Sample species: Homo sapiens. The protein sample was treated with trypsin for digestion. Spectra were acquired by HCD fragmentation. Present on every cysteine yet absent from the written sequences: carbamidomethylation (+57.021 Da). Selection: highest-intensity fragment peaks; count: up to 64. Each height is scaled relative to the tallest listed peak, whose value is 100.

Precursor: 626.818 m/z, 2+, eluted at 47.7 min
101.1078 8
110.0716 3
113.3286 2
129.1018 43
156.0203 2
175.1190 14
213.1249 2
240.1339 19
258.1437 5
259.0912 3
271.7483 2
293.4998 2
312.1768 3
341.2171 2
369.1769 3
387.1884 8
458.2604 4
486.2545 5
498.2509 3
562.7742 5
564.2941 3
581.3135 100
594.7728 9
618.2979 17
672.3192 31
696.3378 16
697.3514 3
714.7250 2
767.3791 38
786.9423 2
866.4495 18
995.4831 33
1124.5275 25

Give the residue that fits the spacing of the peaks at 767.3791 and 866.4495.
With a residue mass of 99.0684, valine (V) matches the gap of 99.0704.

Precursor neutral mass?
Using (m/z − 1.00728) × 2, the mass is 1251.621 Da.

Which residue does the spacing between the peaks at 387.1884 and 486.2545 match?
The gap comes to 99.0661. The residue that fits is valine (V), residue mass 99.0684.

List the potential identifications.
KEEVADPTAHR - 99%

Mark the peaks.
101.1078 -> a(1), 110.0716 -> imm(H), 175.1190 -> y(1), 240.1339 -> b(2)-H2O, 258.1437 -> b(2), 259.0912 -> internal EE, 312.1768 -> y(2), 369.1769 -> b(3)-H2O, 387.1884 -> b(3), 458.2604 -> a(4), 486.2545 -> b(4), 498.2509 -> y(9)++, 562.7742 -> y(10)++, 564.2941 -> y(5)-NH3, 581.3135 -> y(5), 618.2979 -> precursor-NH3++, 672.3192 -> b(6), 696.3378 -> y(6), 767.3791 -> y(7), 866.4495 -> y(8), 995.4831 -> y(9), 1124.5275 -> y(10)

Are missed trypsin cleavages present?
The sequence shows 1: after K1.

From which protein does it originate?
KN motif and ankyrin repeat domain-containing protein 2 (KANK2, Q63ZY3), residues 486 to 496.

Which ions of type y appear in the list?
y1, y2, y5, y6, y7, y8, y9 and y10.